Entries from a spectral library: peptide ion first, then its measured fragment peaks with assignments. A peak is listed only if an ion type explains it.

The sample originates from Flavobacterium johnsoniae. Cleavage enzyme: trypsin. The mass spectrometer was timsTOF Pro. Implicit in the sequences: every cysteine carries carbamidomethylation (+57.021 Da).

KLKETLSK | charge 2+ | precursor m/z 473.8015
216.131 [0.06] [y2-H2O+]
234.144 [0.05] [y2+]
370.282 [0.03] [b3+]
409.751 [0.04] [y7++]
448.277 [0.08] [y4+]
464.800 [0.03] [prec-H2O++]
577.323 [0.14] [y5+]
705.412 [0.31] [y6+]
713.456 [0.03] [b6+]
782.478 [0.01] [b7-H2O+]
783.453 [0.03] [b7-NH3+]
800.493 [0.02] [b7+]
818.498 [0.14] [y7+]
946.593 [1.00] [prec+]
Confidence in the match: confident, 99%

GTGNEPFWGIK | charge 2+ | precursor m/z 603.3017
301.114 [0.04] [int GNE]
313.110 [0.05] [b4-NH3+]
317.213 [0.15] [y3+]
441.175 [0.06] [b5-H2O+]
442.152 [0.05] [b5-NH3+]
485.286 [0.06] [y4-H2O+]
488.225 [0.11] [int PFWG]
503.294 [0.26] [y4+]
594.289 [0.11] [prec-H2O++]
650.357 [0.07] [y5+]
747.417 [1.00] [y6+]
858.455 [0.07] [y7-H2O+]
876.458 [0.38] [y7+]
990.501 [0.07] [y8+]
Confidence in the match: confident, 99%

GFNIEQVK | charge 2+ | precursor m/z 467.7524
200.140 [0.06] [int NI-CO]
228.135 [0.05] [int NI]
246.180 [0.09] [y2+]
319.135 [0.04] [b3+]
356.226 [0.25] [y3-H2O+]
357.173 [0.15] [int NIE]
357.212 [0.10] [y3-NH3+]
371.193 [0.18] [int IEQ]
374.239 [0.12] [y3+]
404.224 [0.03] [a4+]
432.222 [0.06] [b4+]
458.753 [0.05] [prec-H2O++]
485.232 [0.09] [int NIEQ]
485.266 [0.12] [y4-H2O+]
486.253 [0.05] [y4-NH3+]
503.285 [0.75] [y4+]
616.363 [0.72] [y5+]
713.384 [0.52] [y6-NH3+]
730.411 [1.00] [y6+]
Confidence in the match: confident, 99%